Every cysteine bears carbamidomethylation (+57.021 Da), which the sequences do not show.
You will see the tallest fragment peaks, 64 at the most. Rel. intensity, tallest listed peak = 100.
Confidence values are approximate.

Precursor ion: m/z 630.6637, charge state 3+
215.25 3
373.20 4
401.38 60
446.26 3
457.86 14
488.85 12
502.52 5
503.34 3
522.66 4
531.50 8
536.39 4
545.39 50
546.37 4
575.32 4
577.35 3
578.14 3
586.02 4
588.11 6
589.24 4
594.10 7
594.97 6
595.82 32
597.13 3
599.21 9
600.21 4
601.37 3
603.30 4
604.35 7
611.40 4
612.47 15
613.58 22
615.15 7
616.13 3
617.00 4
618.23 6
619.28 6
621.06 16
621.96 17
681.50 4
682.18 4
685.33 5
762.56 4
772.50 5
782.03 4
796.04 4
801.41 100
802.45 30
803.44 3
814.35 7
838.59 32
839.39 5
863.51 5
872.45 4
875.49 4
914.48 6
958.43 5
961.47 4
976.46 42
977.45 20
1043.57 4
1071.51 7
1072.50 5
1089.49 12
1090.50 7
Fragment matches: 215.25 is b2 | 401.38 is y7^2 | 446.26 is y4 | 457.86 is y8^2 | 488.85 is b9^2 | 545.39 is b10^2 | 575.32 is y5 | 615.15 is b6 | 616.13 is b6 iso1 | 782.03 is y14^2 | 801.41 is y7 | 802.45 is y7 iso1 | 838.59 is y15^2 | 872.45 is b16^2 | 914.48 is y8 | 976.46 is b9 | 977.45 is b9 iso1 | 1043.57 is y9 | 1089.49 is b10 | 1090.50 is b10 iso1
ID: TILASETMEIPEEVTVK
Chance of being right: 99%
Molecular formula: C82H140N18O30S
Calculated monoisotopic mass: 1888.9703 Da
Mass error: -0.6 ppm
Intensity explained: 59%
Backbone bonds with an ion: 9 of 16
Observed mass: 1888.969 Da
Residues whose order the peaks leave open: T1-I2, A4-E6, T7-M8, P11-E12, V14-V16

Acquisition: Enzyme used for proteolysis: trypsin. Precursor fragmentation: CID. Fragment m/z values are accurate only to about 0.5.